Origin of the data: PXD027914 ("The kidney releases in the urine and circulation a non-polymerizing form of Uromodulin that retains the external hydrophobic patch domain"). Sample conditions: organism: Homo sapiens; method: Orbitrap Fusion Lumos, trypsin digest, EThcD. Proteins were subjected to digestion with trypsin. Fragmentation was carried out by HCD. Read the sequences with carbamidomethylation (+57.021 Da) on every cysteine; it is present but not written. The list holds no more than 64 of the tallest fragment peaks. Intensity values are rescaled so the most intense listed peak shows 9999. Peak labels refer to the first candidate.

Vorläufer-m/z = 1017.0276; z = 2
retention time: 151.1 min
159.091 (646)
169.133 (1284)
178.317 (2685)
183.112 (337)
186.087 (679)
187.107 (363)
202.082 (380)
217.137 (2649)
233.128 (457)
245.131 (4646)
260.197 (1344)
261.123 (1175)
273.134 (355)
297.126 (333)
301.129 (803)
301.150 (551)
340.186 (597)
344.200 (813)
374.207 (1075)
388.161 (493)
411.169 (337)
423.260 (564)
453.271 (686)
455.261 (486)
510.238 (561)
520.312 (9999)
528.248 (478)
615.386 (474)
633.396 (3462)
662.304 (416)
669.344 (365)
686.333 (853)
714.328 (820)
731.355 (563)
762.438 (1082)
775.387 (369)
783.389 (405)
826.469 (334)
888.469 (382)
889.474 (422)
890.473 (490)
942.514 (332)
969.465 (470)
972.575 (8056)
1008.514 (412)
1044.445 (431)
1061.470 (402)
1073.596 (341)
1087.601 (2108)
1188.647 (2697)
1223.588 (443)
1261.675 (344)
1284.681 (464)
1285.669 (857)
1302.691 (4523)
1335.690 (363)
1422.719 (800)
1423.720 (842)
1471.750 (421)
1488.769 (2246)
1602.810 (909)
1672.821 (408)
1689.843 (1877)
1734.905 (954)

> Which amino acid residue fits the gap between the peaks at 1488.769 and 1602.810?
The two peaks differ by 114.041; this matches asparagine (N), residue mass 114.043.

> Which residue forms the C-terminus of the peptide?
K, that is, lysine.

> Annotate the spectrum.
- 260.197: y2
- 423.260: y3
- 520.312: y4
- 633.396: y5
- 762.438: y6
- 972.575: y8
- 1087.601: y9
- 1188.647: y10
- 1302.691: y11
- 1488.769: y12
- 1602.810: y13
- 1689.843: y14
- 245.131: b2
- 344.200: b3
- 731.355: b6
- 1061.470: b9
- 1284.681: y11-H2O
- 1285.669: y11-NH3
- 1471.750: y12-NH3
- 1672.821: y14-NH3
- 528.248: b5-NH3
- 714.328: b6-NH3
- 1044.445: b9-NH3
- 217.137: a2
- 1008.514: parent-NH3++
- 187.107: int VS
- 202.082: int SN
- 233.128: int PY-CO
- 261.123: int PY
- 273.134: int NW-CO
- 301.129: int NW
- 301.150: int VSN
- 340.186: int PLE
- 374.207: int LPY
- 388.161: int SNW
- 453.271: int PLEL
- 159.091: immonium W

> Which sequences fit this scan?
LMVSNWNTDPLELPYLK (0.99)

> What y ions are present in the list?
y2, y3, y4, y5, y6, y8, y9, y10, y11, y12, y13 and y14.

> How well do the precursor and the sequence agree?
+3.3 ppm, based on a calculated m/z of 1017.0243.

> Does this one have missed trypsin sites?
There are none.

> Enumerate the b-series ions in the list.
b2, b3, b6 and b9.